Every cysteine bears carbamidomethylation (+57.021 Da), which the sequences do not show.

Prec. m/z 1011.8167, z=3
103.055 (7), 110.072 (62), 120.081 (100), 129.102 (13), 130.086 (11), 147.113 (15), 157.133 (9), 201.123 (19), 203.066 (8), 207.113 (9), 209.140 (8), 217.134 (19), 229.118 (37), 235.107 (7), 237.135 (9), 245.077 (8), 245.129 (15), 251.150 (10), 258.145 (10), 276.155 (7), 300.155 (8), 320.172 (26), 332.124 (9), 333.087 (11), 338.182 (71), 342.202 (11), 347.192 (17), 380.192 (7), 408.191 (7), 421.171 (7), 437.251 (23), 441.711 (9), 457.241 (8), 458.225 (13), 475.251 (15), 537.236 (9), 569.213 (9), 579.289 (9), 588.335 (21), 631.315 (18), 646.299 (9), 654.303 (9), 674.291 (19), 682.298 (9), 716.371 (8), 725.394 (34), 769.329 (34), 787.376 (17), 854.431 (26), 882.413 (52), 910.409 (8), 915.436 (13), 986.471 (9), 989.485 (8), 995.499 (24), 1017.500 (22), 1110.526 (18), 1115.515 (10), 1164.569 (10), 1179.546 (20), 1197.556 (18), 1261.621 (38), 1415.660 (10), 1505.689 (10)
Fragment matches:
110.072	imm. H
120.081	imm. F
129.102	y1-H2O
130.086	y1-NH3
147.113	y1
201.123	b2
203.066	int DS
207.113	int SF-CO
209.140	int HV-CO
217.134	int PF-CO
229.118	int DL
235.107	int SF
237.135	int HV
245.077	int DE
245.129	int PF
251.150	int LH
258.145	y2-H2O
276.155	y2
300.155	int ALD
320.172	b3-H2O
333.087	int GCD
338.182	b3
342.202	int DLI
347.192	y3
380.192	int EHL
408.191	int PFY
421.171	int DSFA
437.251	b4
441.711	b8(2+)
457.241	y4-H2O
458.225	y4-NH3
475.251	y4
537.236	int EPFY
588.335	y5
631.315	y10(2+)
654.303	b6
674.291	int PFYEH
725.394	y6
769.329	b7
787.376	int PFYEHL
854.431	y7
882.413	b8
995.499	b9
1017.500	y8
1110.526	b10
1164.569	y9
1179.546	b11-H2O
1197.556	b11
1261.621	y10
1415.660	b13
1505.689	y12
Candidate: SLHVGCDLIDSFALDEPFYEHLQAEK
P(correct): 99%
Modifications: only the fixed ones | Elemental formula: C136H201N33O44S | Monoisotopic mass: 3032.4226 Da | Share of listed intensity explained: 90% | Source protein: Thrombospondin-2 (THBS2, P35442) | Residues: 162-187 | Stretches of unproven order: S1-L2, G5-C6, F12-A13, D15-E16

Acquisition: This one is from Homo sapiens. Sample conditions: material: cell culture supernatant; extract: secreted protein fraction; treatment: interleukin 1-beta; method: data-dependent LC-MS/MS, Q Exactive, label-free. Peptides were fragmented with HCD.